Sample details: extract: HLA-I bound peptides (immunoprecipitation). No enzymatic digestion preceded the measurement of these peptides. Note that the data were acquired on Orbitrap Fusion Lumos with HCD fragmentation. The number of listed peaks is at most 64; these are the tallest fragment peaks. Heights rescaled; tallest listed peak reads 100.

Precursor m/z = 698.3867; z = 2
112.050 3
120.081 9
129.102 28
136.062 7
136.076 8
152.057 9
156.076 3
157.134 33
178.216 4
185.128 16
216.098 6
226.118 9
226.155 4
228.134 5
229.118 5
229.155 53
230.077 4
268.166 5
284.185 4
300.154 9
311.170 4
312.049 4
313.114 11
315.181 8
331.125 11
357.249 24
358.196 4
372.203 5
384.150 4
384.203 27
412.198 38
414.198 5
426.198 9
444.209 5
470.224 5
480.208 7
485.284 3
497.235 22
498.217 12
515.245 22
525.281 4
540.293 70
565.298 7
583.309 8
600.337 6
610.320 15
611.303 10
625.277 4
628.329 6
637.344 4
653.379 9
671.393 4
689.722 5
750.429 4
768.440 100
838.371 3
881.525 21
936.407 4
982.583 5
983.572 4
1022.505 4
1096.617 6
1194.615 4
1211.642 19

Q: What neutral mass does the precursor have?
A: (m/z − 1.00728) × 2 = 1394.759 Da.

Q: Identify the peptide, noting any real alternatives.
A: {"ALDNTLPAGWKPL": "99%"}

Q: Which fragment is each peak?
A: 157.134 = a2; 185.128 = b2; 216.098 = internal NT; 226.118 = internal PAG; 226.155 = internal KP; 229.118 = internal LD; 229.155 = y2; 230.077 = internal DN; 300.154 = b3; 313.114 = internal DNT-H2O; 315.181 = internal WK; 331.125 = internal DNT; 357.249 = y3; 372.203 = internal GWK; 412.198 = internal PAGW; 414.198 = b4; 444.209 = internal LDNT; 497.235 = b5-H2O; 498.217 = b5-NH3; 515.245 = b5; 540.293 = y10-NH3²⁺; 600.337 = a6; 610.320 = b6-H2O; 611.303 = b6-NH3; 628.329 = b6; 637.344 = internal PAGWKP; 671.393 = y6; 768.440 = y7; 881.525 = y8; 1096.617 = y10; 1194.615 = y11-NH3; 1211.642 = y11

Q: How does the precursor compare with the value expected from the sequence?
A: The theoretical m/z is 698.3852, which gives an error of +2.2 ppm.